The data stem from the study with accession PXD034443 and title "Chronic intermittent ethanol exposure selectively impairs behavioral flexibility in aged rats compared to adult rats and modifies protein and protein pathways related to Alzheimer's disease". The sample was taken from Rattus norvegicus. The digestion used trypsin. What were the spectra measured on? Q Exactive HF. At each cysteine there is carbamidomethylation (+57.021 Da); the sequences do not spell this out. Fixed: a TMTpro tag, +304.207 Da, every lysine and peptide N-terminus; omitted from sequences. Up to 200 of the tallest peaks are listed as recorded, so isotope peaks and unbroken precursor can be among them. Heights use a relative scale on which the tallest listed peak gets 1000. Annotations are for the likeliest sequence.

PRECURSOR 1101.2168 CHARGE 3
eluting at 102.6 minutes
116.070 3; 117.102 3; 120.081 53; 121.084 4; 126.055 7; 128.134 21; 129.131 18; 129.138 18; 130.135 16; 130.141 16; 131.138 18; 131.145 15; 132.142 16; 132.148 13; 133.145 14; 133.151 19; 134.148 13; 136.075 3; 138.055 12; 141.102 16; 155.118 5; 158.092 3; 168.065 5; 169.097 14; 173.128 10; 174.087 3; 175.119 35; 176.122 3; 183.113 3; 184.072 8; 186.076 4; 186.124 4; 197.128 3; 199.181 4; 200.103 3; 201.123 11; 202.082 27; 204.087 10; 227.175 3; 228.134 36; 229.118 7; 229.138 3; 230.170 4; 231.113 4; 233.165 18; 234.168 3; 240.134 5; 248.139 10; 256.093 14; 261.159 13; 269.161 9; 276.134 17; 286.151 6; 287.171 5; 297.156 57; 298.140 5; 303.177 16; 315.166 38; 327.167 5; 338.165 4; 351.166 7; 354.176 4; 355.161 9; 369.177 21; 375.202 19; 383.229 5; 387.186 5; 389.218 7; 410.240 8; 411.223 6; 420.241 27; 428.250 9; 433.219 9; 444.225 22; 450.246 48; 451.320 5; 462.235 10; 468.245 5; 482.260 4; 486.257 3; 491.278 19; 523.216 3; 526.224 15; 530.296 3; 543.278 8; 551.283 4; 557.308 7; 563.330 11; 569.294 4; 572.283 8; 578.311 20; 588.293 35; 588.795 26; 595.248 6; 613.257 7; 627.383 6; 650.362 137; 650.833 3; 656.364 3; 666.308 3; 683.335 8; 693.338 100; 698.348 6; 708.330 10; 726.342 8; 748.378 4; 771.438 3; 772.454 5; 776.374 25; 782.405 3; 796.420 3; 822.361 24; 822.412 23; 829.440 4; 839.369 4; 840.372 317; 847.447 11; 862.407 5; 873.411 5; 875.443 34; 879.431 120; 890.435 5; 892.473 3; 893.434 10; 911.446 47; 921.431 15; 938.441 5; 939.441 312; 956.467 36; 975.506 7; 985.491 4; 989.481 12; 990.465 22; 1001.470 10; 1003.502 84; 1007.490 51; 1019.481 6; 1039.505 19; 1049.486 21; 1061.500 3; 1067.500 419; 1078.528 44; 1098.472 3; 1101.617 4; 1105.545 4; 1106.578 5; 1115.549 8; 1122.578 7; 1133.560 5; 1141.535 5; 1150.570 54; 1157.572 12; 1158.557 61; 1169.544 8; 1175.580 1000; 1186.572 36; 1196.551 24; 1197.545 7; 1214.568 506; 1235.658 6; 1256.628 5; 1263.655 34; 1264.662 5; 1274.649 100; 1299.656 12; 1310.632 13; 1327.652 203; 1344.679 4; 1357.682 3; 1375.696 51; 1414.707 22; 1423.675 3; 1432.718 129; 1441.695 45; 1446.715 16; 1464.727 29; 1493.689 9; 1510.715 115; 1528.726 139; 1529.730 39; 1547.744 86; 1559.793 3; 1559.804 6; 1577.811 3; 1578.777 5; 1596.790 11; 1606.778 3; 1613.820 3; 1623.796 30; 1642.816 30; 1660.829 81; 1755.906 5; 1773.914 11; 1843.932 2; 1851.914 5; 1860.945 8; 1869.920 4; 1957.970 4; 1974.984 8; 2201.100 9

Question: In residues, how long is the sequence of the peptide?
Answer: 28 residues.

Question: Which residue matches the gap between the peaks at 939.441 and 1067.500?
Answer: The gap amounts to 128.059; the matching residue is glutamine (Q) at residue mass 128.059.

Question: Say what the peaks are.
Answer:
mz,ion
175.119,y1 +R
303.177,y2 +Q
450.246,y3 +F
563.330,y4 +I
650.362,y5 +S
822.412,y7 +GD
879.431,y8 +G
1007.490,y9 +Q
1078.528,y10 +A
1175.580,y11 +P
588.293,y11++
1274.649,y12 +V
1375.696,y13 +T
1432.718,y14 +G
1547.744,y15 +D
1660.829,y16 +L
1773.914,y17 +I
1860.945,y18 +S
1974.984,y19 +N
420.241,b1 +D
491.278,b2 +A
578.311,b3 +S
693.338,b4 +D
840.372,b5 +M[+15.9949]
939.441,b6 +V
1067.500,b7 +Q
1214.568,b8 +F
1327.652,b9 +I
1441.695,b10 +N
1528.726,b11 +S
1869.920,b14 +ILD
158.092,y1-NH3
286.151,y2-NH3
433.219,y3-NH3
862.407,y8-NH3
989.481,y9-H2O
990.465,y9-NH3
1061.500,y10-NH3
1157.572,y11-H2O
1158.557,y11-NH3
1256.628,y12-H2O
1357.682,y13-H2O
1414.707,y14-H2O
1642.816,y16-H2O
1755.906,y17-H2O
1843.932,y18-NH3
1957.970,y19-NH3
776.374,b5-CH4SO
822.361,b5-H2O
875.443,b6-CH4SO
921.431,b6-H2O
1003.502,b7-CH4SO
1049.486,b7-H2O
1150.570,b8-CH4SO
1196.551,b8-H2O
1263.655,b9-CH4SO
1310.632,b9-NH3
1423.675,b10-H2O
1464.727,b11-CH4SO
1510.715,b11-H2O
1577.811,b12-CH4SO
1623.796,b12-H2O
1851.914,b14-H2O
911.446,a6
1039.505,a7
1186.572,a8
1299.656,a9
141.102,int PA-CO
169.097,int PA
173.128,int SI-CO
174.087,int NS-CO
183.113,int SI-H2O
184.072,int NS-H2O
197.128,int VP
199.181,int IL-CO
200.103,int AQ
201.123,int SI
202.082,int NS
227.175,int IL
228.134,int VQ
229.118,int LD
233.165,int FI-CO
248.139,int QF-CO
261.159,int FI
276.134,int QF
297.156,int PAQ
315.166,int INS
354.176,int PAQG
375.202,int VQF
387.186,int LDGT
389.218,int QFI
428.250,int INSI
462.235,int FINS
526.224,int PAQGGD
120.081,imm. F
128.134,reporter ion
129.131,reporter ion
129.138,reporter ion
130.135,reporter ion
130.141,reporter ion
131.138,reporter ion
131.145,reporter ion
132.142,reporter ion
132.148,reporter ion
133.145,reporter ion
133.151,reporter ion
134.148,reporter ion
121.084,imm. F isotope
176.122,y1 isotope
229.138,int VQ isotope
234.168,int FI-CO isotope
588.795,y11++ isotope
1197.545,b8-H2O isotope
1264.662,b9-CH4SO isotope
1529.730,b11 isotope

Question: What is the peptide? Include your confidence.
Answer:
  DASDM[+15.9949]VQFINSILDGTVPAQGGDSIFQR (confidence 0.99)

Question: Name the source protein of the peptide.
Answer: Protein disulfide-isomerase TMX3 (Tmx3, M0R402), residues 345 to 372.

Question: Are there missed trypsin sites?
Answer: No, none.

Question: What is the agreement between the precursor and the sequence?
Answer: The m/z calculates to 1101.2158, so the error is +0.9 ppm.

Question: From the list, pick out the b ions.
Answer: b1, b2, b3, b4, b5, b6, b7, b8, b9, b10, b11 and b14.